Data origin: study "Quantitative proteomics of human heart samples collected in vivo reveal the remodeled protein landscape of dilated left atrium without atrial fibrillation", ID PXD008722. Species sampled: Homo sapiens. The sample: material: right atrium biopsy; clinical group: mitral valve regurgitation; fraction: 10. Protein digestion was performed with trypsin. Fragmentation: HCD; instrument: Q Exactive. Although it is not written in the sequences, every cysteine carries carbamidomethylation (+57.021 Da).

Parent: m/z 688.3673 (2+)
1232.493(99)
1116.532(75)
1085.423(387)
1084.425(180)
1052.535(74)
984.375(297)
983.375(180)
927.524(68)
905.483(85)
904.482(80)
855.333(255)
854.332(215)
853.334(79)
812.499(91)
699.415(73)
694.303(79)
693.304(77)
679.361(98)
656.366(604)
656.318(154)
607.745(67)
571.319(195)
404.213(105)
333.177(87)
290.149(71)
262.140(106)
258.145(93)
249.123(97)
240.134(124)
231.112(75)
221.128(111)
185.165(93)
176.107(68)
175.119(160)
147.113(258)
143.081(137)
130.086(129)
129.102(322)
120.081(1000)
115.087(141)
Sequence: ISVREPM(ox)Q(deam)TGIK
Reliability: low
Measured neutral mass: 1374.720 Da
Peak identities:
656.366 → parent-CH4SO 2+
129.102 → y1-H2O
147.113 → y1
130.086 → y1-NH3
679.361 → parent-H2O 2+
1116.532 → b10
1052.535 → b10-CH4SO